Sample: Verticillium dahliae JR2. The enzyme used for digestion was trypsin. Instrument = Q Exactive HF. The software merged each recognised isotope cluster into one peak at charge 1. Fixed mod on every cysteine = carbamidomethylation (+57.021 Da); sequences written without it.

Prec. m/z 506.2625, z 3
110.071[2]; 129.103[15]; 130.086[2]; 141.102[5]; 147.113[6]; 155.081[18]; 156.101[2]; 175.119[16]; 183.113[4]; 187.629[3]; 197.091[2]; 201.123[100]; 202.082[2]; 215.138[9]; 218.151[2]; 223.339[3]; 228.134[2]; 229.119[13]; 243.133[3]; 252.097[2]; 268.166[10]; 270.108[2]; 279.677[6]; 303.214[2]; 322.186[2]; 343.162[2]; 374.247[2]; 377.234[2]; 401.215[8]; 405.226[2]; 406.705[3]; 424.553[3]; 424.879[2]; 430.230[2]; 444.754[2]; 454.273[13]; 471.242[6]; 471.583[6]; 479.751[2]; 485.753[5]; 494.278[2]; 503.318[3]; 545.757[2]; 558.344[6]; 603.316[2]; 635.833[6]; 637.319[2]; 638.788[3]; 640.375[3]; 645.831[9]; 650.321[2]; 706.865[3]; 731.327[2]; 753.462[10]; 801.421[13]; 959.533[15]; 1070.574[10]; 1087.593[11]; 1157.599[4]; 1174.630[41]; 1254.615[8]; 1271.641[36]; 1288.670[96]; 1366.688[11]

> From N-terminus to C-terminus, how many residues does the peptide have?
13 residues long.

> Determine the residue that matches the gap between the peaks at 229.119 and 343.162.
Difference 114.043, in line with asparagine (N) (residue mass 114.043).

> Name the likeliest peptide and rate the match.
1. DINSQASKDQVRR: 90%

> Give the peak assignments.
m/z 175.119: y1
m/z 558.344: y4
m/z 279.677: y4^2
m/z 444.754: y7^2
m/z 959.533: y8
m/z 1087.593: y9
m/z 1174.630: y10
m/z 1288.670: y11
m/z 430.230: y11^3
m/z 229.119: b2
m/z 343.162: b3
m/z 1070.574: y9-NH3
m/z 1157.599: y10-NH3
m/z 1271.641: y11-NH3
m/z 635.833: y11-H2O^2
m/z 201.123: a2
m/z 202.082: NS internal
m/z 228.134: IN internal